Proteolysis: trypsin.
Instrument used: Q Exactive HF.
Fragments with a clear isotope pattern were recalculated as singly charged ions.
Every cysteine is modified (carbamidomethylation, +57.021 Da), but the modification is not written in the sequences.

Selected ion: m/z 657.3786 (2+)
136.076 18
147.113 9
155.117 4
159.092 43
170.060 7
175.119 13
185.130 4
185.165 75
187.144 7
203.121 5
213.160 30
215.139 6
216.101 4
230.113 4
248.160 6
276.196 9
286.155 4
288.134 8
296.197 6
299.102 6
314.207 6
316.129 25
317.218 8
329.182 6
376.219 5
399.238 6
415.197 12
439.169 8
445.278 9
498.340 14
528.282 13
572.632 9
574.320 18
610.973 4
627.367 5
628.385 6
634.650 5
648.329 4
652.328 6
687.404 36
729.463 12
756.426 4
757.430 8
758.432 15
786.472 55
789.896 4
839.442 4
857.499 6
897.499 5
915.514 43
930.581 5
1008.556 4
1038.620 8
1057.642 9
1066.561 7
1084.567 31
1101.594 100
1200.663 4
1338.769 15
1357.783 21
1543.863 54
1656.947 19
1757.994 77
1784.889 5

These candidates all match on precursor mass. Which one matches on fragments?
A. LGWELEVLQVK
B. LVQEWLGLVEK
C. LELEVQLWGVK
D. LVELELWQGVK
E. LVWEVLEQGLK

The peptide is LVWEVLEQGLK (E).

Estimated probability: 99%
What each peak is: 147.113 -> y1, 159.092 -> imm. W, 185.165 -> a2, 213.160 -> b2, 286.155 -> internal VW, 288.134 -> internal WE-CO, 316.129 -> internal WE, 317.218 -> y3, 399.238 -> b3, 415.197 -> internal VWE, 445.278 -> y4, 528.282 -> b4, 574.320 -> y5, 687.404 -> y6, 786.472 -> y7, 897.499 -> y8-H2O, 915.514 -> y8, 1084.567 -> y9-NH3, 1101.594 -> y9, 1200.663 -> y10